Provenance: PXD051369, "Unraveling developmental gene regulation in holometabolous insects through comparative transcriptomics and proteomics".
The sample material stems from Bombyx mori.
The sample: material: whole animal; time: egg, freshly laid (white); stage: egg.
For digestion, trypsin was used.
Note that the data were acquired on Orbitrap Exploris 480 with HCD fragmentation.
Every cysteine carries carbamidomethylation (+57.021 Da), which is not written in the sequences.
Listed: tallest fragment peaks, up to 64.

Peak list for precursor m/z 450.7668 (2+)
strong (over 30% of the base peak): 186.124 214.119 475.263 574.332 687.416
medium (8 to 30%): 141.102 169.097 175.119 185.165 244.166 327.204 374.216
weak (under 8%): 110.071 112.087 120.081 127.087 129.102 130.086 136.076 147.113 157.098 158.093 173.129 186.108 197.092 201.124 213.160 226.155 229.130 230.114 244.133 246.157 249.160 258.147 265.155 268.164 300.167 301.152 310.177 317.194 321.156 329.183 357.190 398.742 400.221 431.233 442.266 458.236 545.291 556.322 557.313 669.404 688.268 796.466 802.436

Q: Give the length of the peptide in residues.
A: 9 amino acid residues.

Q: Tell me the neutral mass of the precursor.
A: Using (m/z − 1.00728) × 2, the mass is 899.519 Da.

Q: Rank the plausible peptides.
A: NVIVTGAAR - 99%

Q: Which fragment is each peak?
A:
mz,ion
112.087,immonium R-NH3
158.093,y1-NH3+
173.129,internal VT-CO
175.119,y1+
185.165,internal VI-CO
186.124,a2+
197.092,b2-NH3+
201.124,internal VT
213.160,internal VI
214.119,b2+
229.130,y2-NH3+
230.114,internal TGA
246.157,y2+
258.147,internal VTG
300.167,y3-NH3+
301.152,internal TGAA
310.177,b3-NH3+
317.194,y3+
327.204,b3+
329.183,internal VTGA
357.190,y4-NH3+
374.216,y4+
458.236,y5-NH3+
475.263,y5+
556.322,y6-H2O+
574.332,y6+
669.404,y7-H2O+
687.416,y7+

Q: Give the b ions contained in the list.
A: b2 and b3.

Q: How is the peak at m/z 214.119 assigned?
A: The ion b2+ accounts for m/z 214.119: the first 2 residues (NV), charge 1+.